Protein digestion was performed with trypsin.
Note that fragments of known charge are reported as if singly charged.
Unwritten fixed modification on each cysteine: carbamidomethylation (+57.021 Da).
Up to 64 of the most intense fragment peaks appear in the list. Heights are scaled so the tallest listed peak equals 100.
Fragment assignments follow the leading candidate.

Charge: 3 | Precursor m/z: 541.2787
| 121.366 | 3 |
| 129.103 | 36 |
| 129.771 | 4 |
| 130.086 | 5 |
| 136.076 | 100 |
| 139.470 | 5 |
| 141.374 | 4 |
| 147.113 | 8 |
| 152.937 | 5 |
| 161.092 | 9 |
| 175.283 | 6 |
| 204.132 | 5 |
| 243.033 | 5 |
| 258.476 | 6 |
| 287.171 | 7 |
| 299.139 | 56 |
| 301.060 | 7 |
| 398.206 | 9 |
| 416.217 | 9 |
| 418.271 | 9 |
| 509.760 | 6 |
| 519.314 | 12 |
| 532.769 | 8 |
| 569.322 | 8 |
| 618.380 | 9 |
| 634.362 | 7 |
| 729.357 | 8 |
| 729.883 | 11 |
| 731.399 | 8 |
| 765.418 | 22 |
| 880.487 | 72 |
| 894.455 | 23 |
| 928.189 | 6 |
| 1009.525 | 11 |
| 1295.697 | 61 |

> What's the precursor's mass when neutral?
The calculation (m/z − 1.00728) × 3 returns 1620.814 Da.

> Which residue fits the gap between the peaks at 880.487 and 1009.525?
The separation is 129.038, consistent with glutamate (E) at residue mass 129.043.

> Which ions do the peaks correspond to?
* 147.11 = y1 +K
* 418.27 = y4 +ASI
* 880.49 = y8
* 1009.53 = y9 +E
* 569.32 = y10^2 +K
* 1295.70 = y12 +AS
* 729.88 = y13^2 +Y
* 129.10 = y1-H2O
* 130.09 = y1-NH3
* 765.42 = y7-H2O
* 729.36 = b13-H2O^2
* 299.14 = a2
* 287.17 = internal ASK
* 416.22 = internal ASKE
* 136.08 = Y immonium

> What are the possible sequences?
YYASKEPEHVASIK (prob. 99%)

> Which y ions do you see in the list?
y1, y4, y8, y9, y10, y12 and y13.

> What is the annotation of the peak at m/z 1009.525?
Peak at m/z 1009.525, assigned y9: the last 9 residues (EPEHVASIK), charge 1+.

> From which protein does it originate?
Farnesyl pyrophosphate synthase (LOC113504364, A0A7E5WP20, Trichoplusia ni), residues 321 to 334.